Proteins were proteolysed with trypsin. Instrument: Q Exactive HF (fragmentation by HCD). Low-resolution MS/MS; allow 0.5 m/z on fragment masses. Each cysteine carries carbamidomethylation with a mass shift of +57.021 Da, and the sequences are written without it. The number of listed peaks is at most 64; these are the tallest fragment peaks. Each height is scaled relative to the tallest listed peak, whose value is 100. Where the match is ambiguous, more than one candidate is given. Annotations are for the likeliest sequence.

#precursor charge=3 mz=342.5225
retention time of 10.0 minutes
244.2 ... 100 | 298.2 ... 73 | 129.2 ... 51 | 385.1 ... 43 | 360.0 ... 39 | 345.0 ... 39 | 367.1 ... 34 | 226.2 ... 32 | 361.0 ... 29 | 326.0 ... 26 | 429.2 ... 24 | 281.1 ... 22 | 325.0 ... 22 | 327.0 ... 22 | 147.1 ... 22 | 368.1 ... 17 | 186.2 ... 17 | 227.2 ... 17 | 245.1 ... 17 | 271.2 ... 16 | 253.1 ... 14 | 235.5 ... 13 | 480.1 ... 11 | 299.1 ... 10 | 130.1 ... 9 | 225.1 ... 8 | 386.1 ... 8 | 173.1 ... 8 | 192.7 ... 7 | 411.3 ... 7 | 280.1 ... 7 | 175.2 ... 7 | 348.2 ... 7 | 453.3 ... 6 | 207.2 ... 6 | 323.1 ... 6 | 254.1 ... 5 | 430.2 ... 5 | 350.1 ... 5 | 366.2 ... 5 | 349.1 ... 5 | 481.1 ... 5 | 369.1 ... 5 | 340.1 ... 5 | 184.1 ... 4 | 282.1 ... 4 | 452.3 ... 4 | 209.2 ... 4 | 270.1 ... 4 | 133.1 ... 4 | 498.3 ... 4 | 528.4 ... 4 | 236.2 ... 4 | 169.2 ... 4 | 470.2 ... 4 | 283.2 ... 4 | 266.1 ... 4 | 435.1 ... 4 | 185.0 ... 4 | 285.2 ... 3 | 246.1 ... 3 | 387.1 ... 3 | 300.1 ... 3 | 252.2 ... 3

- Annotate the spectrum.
  147.1 = y1 +K, 244.2 = y2 +P, 429.2 = y4 +GK, 528.4 = y5 +V, 298.2 = b2 +CH, 385.1 = b3 +S, 498.3 = b4 +L, 226.2 = y2-H2O, 280.1 = b2-H2O, 367.1 = b3-H2O, 386.1 = b3 iso1, 430.2 = y4 iso1

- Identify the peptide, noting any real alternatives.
  CHSLVGKPK, firm

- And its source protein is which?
  Caspase-6 (CASP6, P55212), residues 148 to 156.